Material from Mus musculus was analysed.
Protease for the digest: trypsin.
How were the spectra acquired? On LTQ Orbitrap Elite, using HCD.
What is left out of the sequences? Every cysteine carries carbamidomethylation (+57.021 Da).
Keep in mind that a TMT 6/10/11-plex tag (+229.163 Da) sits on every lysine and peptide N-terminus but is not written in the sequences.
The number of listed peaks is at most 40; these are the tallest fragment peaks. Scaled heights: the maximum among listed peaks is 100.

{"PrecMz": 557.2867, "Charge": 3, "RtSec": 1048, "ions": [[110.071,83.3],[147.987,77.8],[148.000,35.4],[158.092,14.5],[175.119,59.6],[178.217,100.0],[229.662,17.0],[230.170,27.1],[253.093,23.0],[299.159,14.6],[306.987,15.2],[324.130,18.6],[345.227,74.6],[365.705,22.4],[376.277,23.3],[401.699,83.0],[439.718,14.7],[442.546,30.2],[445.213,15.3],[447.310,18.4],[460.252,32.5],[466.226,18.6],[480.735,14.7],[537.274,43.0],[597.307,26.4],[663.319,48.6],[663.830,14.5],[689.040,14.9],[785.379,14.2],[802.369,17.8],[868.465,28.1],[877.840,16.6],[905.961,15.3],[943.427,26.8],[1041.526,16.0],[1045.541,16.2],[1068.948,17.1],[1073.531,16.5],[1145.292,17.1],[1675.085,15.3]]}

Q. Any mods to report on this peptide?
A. Modifications to report: none.

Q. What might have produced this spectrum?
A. DREGDSALHDAVR
Est. probability: 99%
Also possible: nothing close

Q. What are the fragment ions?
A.
| m/z | ion |
|---|---|
| 110.071 | immonium H |
| 401.699 | b5(2+) |
| 345.227 | y3 |
| 175.119 | y1 |
| 663.319 | b10(2+) |
| 537.274 | b8(2+) |
| 460.252 | y4 |
| 868.465 | y8 |
| 230.170 | tag ion |
| 943.427 | b7-17 |
| 597.307 | y5 |
| 253.093 | int(HD) |
| 324.130 | int(HDA) |
| 1073.531 | b8 |
| 445.213 | b6(2+) |
| 480.735 | b7(2+) |
| 299.159 | y5(2+) |
| 158.092 | y1-17 |

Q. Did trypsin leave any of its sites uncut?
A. Yes, 1: after R2.

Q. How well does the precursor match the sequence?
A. The error is 0.0 ppm relative to the theoretical m/z of 557.2867.